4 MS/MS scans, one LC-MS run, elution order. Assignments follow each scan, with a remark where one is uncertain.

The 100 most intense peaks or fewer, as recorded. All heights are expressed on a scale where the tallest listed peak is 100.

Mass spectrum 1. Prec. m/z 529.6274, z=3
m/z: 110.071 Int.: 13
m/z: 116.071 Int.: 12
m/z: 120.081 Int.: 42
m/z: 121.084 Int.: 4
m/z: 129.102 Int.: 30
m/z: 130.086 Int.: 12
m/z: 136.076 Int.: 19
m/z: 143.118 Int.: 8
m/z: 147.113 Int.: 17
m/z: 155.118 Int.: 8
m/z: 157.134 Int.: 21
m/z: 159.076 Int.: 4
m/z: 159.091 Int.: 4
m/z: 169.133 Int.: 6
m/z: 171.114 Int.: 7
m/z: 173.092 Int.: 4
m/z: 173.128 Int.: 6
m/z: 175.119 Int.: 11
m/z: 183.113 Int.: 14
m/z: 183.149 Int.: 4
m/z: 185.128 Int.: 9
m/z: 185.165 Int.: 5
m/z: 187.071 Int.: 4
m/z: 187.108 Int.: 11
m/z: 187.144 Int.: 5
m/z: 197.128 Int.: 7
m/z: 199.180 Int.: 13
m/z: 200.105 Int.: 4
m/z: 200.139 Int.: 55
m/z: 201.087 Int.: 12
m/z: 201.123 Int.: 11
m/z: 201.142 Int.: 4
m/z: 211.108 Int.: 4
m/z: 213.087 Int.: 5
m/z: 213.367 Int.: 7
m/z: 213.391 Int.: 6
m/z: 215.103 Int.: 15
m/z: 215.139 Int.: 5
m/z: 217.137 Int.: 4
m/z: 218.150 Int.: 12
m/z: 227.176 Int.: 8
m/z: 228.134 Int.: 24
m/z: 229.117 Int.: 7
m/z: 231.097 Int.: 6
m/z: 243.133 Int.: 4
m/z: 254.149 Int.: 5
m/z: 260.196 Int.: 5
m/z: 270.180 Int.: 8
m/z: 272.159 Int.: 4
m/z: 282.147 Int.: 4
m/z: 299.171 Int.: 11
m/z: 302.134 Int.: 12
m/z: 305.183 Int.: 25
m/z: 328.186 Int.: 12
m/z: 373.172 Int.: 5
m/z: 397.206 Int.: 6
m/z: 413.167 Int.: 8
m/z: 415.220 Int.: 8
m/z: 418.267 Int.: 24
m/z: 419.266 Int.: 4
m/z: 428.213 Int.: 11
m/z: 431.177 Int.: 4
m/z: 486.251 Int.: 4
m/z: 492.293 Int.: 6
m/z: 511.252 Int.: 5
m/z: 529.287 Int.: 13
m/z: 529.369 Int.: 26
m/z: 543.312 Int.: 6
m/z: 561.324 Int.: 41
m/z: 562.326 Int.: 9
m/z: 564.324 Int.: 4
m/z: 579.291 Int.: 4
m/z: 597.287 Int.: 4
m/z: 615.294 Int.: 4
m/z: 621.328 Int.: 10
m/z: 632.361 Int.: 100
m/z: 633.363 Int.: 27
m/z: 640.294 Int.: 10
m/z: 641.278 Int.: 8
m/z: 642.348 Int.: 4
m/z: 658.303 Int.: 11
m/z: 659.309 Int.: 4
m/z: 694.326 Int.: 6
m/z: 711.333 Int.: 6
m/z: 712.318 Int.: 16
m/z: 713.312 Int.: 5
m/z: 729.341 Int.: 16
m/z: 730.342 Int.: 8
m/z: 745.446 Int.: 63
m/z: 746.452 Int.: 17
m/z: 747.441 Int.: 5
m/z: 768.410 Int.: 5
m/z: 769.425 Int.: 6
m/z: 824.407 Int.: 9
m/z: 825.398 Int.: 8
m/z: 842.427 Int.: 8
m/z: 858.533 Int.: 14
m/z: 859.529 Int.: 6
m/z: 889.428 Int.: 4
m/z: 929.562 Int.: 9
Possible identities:
1) NLAETEALLAE[Methyl]LSAK (fairly confident, 90%)
What each peak is: y6 (632.361) | y7 (745.446) | a2 (200.139) | y5 (561.324) | y1-H2O (129.102) | y6 iso1 (633.363) | y3 (305.183) | b2 (228.134) | y4 (418.267) | internal LA-CO (157.134) | y1 (147.113) | y7 iso1 (746.452) | b7 (729.341) | b7-NH3 (712.318) | internal AE[Methyl] (215.103) | y8 (858.533) | internal LL-CO (199.180) | internal AE (201.087) | internal LAE[Methyl] (328.186) | y1-NH3 (130.086) | internal AET (302.134) | y2 (218.150) | b3 (299.171) | b4 (428.213) | y2-NH3 (201.123) | b6 (658.303) | internal AE[Methyl]-CO (187.108) | b6-H2O (640.294) | y5 iso1 (562.326) | internal LA (185.128) | b8-H2O (824.407) | y9 (929.562) | b8 (842.427) | b8-NH3 (825.398) | internal LL (227.176) | internal LAET (415.220) | b7 iso1 (730.342) | b6-NH3 (641.278) | y8 iso1 (859.529) | b7-H2O (711.333) | y5-H2O (543.312) | internal ET (231.097) | internal ET-H2O (213.087) | b5-H2O (511.252) | b2-NH3 (211.108) | internal SA (159.076) | y5-H2O²⁺ (272.159) | b3-NH3 (282.147) | internal AETE (431.177) | a2 iso1 (201.142) | b6 iso1 (659.309) | internal AE-CO (173.092)

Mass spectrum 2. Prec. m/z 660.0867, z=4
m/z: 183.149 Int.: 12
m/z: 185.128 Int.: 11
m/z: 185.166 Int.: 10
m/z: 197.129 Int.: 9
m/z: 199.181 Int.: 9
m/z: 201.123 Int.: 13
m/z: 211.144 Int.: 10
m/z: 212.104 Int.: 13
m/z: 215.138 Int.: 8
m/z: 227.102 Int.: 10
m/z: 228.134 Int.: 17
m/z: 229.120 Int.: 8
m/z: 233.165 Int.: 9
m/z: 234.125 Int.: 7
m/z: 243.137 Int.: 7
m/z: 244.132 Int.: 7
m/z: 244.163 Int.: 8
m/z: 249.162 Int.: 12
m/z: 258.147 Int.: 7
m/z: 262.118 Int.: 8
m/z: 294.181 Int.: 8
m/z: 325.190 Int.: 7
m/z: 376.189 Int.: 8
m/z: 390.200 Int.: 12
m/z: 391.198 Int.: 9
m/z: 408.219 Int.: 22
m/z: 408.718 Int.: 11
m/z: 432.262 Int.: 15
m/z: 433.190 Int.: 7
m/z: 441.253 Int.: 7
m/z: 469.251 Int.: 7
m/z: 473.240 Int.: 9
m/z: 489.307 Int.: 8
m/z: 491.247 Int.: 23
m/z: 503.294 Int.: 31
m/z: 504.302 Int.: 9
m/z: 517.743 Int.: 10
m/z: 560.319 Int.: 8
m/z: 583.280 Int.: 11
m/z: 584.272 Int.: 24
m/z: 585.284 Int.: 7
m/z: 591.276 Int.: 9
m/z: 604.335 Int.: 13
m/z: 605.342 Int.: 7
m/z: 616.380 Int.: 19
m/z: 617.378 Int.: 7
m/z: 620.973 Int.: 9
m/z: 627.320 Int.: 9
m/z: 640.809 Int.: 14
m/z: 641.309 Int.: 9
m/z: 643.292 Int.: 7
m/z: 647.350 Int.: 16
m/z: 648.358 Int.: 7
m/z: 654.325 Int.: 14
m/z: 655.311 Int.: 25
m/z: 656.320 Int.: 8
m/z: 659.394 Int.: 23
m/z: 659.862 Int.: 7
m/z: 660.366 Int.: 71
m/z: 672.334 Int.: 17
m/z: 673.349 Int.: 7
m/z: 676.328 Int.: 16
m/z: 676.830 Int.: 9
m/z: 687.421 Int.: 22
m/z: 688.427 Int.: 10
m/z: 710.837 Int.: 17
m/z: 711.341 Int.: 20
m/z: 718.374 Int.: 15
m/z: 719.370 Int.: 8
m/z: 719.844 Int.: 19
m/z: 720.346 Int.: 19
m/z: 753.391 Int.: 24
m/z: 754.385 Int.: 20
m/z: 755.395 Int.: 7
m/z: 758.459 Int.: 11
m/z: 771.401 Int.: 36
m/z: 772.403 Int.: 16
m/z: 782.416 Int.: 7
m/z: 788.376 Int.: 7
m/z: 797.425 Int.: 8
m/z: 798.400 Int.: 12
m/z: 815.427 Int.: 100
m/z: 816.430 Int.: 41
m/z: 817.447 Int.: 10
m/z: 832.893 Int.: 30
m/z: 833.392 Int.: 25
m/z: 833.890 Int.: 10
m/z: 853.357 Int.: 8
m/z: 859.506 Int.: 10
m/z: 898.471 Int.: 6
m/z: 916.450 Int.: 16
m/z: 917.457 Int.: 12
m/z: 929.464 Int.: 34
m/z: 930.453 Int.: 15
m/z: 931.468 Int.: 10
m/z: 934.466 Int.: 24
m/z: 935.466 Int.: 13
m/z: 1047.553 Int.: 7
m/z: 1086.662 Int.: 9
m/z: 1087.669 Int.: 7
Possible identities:
1) QPLFDAVYINFGNNLNPNLTNEK as its M+2 isotope (tentative, 45%)
2) QPLFDAVYLNFGNNLNPNLTNEK as its M+2 isotope (tentative, 45%)
What each peak is under the best match: y7 (815.427) | y7 iso1 (816.430) | b7 (771.401) | y8 (929.464) | b6-NH3 (655.311) | b7-H2O (753.391) | b8 (934.466) | b5-NH3 (584.272) | y4 (491.247) | y7²⁺ (408.219) | b6 (672.334) | internal IN (228.134) | b8-H2O (916.450) | b7 iso1 (772.403) | y6 (718.374) | b6-H2O (654.325) | y5 (604.335) | internal NP (212.104) | b8 iso1 (935.466) | y7-NH3 (798.400) | internal PL-CO (183.149) | y3 (390.200) | b8-H2O iso1 (917.457) | b5-H2O (583.280) | y7²⁺ iso1 (408.718) | internal PL (211.144) | y11-NH3²⁺ (627.320) | y4-H2O (473.240) | internal YIN (391.198) | internal LT-H2O (197.129) | internal NF (262.118) | internal LT (215.138) | internal LFD (376.189) | y7-H2O (797.425) | b6-NH3 iso1 (656.320) | internal NF-CO (234.125) | internal LNP (325.190) | b4-NH3 (469.251) | y5 iso1 (605.342) | b9 (1047.553) | y2-H2O (258.147)

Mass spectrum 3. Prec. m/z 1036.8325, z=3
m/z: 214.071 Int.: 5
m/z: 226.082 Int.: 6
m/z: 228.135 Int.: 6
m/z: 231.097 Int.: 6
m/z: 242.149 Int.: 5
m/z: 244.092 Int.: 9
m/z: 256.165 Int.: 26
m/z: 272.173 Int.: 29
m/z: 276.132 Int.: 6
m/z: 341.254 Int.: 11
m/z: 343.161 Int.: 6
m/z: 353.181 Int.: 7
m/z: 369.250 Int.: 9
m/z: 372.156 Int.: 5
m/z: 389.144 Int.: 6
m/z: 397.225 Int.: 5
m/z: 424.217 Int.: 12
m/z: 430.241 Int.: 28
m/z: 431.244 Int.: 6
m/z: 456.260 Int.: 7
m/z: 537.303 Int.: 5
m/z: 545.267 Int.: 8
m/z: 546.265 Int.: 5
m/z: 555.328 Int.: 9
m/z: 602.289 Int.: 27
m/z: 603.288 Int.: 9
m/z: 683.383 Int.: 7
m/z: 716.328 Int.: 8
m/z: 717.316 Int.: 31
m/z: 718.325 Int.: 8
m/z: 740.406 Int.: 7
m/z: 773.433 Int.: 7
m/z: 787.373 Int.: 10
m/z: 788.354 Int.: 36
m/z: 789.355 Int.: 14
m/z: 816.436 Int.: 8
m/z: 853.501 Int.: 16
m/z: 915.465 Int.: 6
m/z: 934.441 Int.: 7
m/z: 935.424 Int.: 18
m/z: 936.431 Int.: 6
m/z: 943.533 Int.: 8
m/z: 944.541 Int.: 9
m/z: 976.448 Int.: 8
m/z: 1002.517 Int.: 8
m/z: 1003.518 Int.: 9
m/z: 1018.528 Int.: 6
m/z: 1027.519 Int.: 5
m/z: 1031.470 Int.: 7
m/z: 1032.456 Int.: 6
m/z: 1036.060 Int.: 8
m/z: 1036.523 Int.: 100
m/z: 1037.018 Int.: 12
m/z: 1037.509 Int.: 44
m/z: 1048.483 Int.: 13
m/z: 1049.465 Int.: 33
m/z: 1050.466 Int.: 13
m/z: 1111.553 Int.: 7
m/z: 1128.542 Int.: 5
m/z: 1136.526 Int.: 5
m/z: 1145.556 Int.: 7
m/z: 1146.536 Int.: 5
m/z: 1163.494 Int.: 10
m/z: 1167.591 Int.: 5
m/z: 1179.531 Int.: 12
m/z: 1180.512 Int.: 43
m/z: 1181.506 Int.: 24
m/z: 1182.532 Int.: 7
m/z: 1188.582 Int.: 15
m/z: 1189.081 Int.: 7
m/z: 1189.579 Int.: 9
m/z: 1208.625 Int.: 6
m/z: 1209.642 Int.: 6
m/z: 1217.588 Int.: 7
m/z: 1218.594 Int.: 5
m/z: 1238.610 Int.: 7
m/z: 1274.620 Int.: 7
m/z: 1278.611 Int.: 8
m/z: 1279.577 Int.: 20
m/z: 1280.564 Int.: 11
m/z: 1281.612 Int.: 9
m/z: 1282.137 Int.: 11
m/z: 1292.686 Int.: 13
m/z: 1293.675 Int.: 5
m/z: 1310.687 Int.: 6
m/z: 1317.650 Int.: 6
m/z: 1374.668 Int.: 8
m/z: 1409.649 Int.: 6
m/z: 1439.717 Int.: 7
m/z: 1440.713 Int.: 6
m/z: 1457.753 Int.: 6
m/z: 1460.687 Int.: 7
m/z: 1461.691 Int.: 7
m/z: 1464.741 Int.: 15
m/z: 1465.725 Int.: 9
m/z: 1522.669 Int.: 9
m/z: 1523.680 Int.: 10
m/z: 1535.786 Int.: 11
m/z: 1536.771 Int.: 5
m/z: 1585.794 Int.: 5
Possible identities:
1) VGVIWGAGIGGLETFQNEVMNFAN[Deamidated]GDGTPR as its M+1 isotope (fairly confident, 90%)
What each peak is: y11 (1180.512) | y8 (788.354) | y10 (1049.465) | y7 (717.316) | y2 (272.173) | y4 (430.241) | y6 (602.289) | b3 (256.165) | y11 iso1 (1181.506) | y12 (1279.577) | y9 (935.424) | b9 (853.501) | y8 iso1 (789.355) | b14-H2O (1292.686) | y10 iso1 (1050.466) | a4 (341.254) | y14 iso1 (1523.680) | y11-NH3 (1163.494) | b4 (369.250) | internal NE (244.092) | y14 (1522.669) | y6 iso1 (603.288) | b5 (555.328) | y7 iso1 (718.325) | y5 (545.267) | b8 (740.406) | y10-H2O (1031.470) | internal GVIW (456.260) | b7 (683.383) | b13 (1209.642) | y10-NH3 (1032.456) | y9 iso1 (936.431) | b14 (1310.687) | b15 (1457.753) | internal ET (231.097) | internal GIG (228.135) | internal NEV (343.161) | y4 iso1 (431.244) | internal NE-H2O (226.082) | internal FQ (276.132) | internal AGI (242.149) | y5 iso1 (546.265)

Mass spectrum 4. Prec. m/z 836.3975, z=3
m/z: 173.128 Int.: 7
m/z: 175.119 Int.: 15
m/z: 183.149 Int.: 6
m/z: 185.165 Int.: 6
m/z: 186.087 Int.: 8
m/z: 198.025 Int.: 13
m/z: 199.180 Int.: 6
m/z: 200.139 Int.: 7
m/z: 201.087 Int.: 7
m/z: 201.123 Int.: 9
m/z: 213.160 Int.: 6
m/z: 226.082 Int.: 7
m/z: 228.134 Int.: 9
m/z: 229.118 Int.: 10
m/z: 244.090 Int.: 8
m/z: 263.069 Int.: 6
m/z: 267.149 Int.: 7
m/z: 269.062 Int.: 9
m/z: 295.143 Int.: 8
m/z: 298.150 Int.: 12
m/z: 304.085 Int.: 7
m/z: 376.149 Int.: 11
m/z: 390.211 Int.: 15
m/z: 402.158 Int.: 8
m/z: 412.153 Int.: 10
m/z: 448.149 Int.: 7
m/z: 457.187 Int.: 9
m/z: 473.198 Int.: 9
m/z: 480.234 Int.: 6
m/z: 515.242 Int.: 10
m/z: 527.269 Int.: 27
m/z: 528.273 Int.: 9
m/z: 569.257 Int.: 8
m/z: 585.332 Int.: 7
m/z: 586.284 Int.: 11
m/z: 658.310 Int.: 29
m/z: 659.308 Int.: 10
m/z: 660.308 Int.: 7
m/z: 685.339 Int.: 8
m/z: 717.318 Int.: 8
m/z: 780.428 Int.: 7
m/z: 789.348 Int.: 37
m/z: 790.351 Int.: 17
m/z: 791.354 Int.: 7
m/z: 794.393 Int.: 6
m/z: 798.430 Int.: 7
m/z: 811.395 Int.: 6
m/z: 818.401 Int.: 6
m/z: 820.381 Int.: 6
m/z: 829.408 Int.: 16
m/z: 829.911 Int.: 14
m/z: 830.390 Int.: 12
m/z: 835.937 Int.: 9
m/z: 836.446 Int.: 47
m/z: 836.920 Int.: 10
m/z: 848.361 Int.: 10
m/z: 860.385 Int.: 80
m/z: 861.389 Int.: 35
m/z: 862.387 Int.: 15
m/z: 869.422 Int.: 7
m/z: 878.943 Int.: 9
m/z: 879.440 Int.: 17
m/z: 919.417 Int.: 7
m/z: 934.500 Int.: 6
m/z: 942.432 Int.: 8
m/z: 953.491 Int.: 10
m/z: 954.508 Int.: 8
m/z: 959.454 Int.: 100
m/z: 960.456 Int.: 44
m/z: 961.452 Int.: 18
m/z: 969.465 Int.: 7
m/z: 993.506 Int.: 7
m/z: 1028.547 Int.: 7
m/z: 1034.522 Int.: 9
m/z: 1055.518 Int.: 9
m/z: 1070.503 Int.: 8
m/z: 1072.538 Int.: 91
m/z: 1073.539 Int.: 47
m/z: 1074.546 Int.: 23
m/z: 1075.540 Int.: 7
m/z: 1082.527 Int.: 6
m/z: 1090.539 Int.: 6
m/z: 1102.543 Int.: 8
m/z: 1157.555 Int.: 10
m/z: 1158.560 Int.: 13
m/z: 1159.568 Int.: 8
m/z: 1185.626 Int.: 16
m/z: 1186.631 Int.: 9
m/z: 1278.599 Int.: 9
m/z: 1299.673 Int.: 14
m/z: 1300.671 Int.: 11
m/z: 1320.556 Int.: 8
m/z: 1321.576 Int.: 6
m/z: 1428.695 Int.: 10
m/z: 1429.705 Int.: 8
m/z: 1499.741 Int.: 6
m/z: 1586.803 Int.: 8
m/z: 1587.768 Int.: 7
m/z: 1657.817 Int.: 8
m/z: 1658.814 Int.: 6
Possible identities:
1) GMGGAM[Oxidation]DLVASAENIIVAMMHTNR as its M+2 isotope (leaning, 65%)
2) GM[Oxidation]GGAMDLVASAENIIVAMMHTNR as its M+2 isotope (doubtful, 30%)
What each peak is under the best match: y8 (959.454) | y9 (1072.538) | y7 (860.385) | y9 iso1 (1073.539) | y8 iso1 (960.456) | y6 (789.348) | y7 iso1 (861.389) | y5 (658.310) | y4 (527.269) | y9 iso2 (1074.546) | y8 iso2 (961.452) | y16²⁺ iso1 (879.440) | y6 iso1 (790.351) | y15²⁺ (829.408) | y10 (1185.626) | y7 iso2 (862.387) | y1 (175.119) | y3 (390.211) | y11 (1299.673) | y15²⁺ iso1 (829.911) | y11 iso1 (1300.671) | y5 iso1 (659.308) | b9 (848.361) | y12 (1428.695) | internal DL (229.118) | y10 iso1 (1186.631) | y4 iso1 (528.273) | internal NI (228.134) | internal DL-CO (201.123) | y16²⁺ (878.943) | b6-CH4SO (457.187) | y9-NH3 (1055.518) | y15 (1657.817) | y12 iso1 (1429.705) | b14 (1320.556) | internal GGA (186.087) | y8-NH3 (942.432) | y6 iso2 (791.354) | y5 iso2 (660.308) | internal NI-CO (200.139) | y9 iso3 (1075.540) | internal AE (201.087) | internal M[Oxidation]D (263.069) | y15 iso1 (1658.814) | internal LV-CO (185.165) | internal LV (213.160) | y8²⁺ (480.234) | y13 (1499.741)

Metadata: The sample was taken from Maribacter sp. MAR_2009_72. Cells pelleted, bead-beating lysis, short SDS-PAGE run, in-gel trypsin digestion, C18 desalting; EASY-nLC 1200 with self-packed C18 column, 85 min gradient, Q Exactive HF data-dependent top 15 acquisition, label-free quantification. The sample: strain: MAR_2009_72 (DSM 29384); material: cells; medium: HaHa_100V with 0.3 g/L casamino acids; treatment: galactose; dose: 2 g/L; time: harvest at OD600 0.25. The digesting enzyme was trypsin. Spectra were recorded on Q Exactive HF using HCD fragmentation.